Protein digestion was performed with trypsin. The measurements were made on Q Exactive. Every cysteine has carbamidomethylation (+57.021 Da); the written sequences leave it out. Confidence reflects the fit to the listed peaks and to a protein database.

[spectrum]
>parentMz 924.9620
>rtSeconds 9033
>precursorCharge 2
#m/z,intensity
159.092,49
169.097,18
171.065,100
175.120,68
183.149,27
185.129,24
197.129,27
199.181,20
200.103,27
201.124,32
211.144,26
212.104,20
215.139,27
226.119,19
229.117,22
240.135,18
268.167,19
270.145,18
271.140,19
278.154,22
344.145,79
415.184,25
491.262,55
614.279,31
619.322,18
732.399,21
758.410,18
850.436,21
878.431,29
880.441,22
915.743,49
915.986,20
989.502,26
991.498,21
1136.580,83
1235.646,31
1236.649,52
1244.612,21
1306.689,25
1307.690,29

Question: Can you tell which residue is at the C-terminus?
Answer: Lysine (K).

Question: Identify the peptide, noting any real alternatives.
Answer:
1. DDIAQAVFEQLQNVMK | almost certain

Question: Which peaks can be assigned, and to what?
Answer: 1136.580 y9+; 344.145 b3+; 491.262 y4+; 1235.646 y10+; 614.279 b6+; 1307.690 y11+ isotope; 989.502 y8+; 1306.689 y11+; 415.184 b4+; 278.154 y2+; 732.399 y6+; 271.140 int AQA; 619.322 y5+

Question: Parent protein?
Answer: Band 7 domain-containing protein (THAPSDRAFT_40630, B8C1Y2, Thalassiosira pseudonana), residues 130 to 145.

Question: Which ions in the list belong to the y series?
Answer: y2, y4, y5, y6, y8, y9, y10 and y11.

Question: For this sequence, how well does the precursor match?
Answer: Theoretical m/z 924.9617; mass error +0.4 ppm.